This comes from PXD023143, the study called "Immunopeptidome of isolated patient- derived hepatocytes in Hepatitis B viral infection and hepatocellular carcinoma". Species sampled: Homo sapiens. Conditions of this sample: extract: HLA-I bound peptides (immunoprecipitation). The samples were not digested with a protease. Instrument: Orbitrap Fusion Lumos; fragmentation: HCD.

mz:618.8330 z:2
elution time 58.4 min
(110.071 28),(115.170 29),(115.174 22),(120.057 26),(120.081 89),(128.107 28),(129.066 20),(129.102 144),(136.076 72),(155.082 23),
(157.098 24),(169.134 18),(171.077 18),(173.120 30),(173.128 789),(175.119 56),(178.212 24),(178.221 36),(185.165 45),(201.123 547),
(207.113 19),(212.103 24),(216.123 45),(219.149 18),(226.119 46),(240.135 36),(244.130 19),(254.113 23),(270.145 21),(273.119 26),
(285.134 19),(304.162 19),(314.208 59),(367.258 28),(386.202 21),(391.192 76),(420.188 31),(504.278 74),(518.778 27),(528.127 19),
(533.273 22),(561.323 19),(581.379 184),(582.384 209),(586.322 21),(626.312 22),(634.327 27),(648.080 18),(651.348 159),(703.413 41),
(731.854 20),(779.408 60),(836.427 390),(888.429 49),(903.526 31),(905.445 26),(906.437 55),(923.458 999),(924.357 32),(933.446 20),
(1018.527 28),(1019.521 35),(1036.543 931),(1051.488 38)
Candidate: TVISGQFLSER - 0.99
PTMs: none; Molecular formula: C54H89N15O18; Calculated monoisotopic mass: 1235.6510 Da; Precursor mass error: +0.4 ppm; Explained intensity: 73%; Bond coverage: 9 of 10; From protein: 1-phosphatidylinositol 4,5-bisphosphate phosphodiesterase beta-2 (PLCB2, Q00722)
Interpreted peaks: 120.081 (imm F), 173.128 (a2), 175.119 (y1), 201.123 (b2), 273.119 (int. SGQ), 304.162 (y2), 314.208 (b3), 386.202 (int. ISGQ), 391.192 (y3), 420.188 (int. SGQF), 504.278 (y4), 518.778 (y9++), 586.322 (b6), 651.348 (y5), 779.408 (y6), 836.427 (y7), 905.445 (y8-H2O), 906.437 (y8-NH3), 923.458 (y8), 1018.527 (y9-H2O), 1019.521 (y9-NH3), 1036.543 (y9)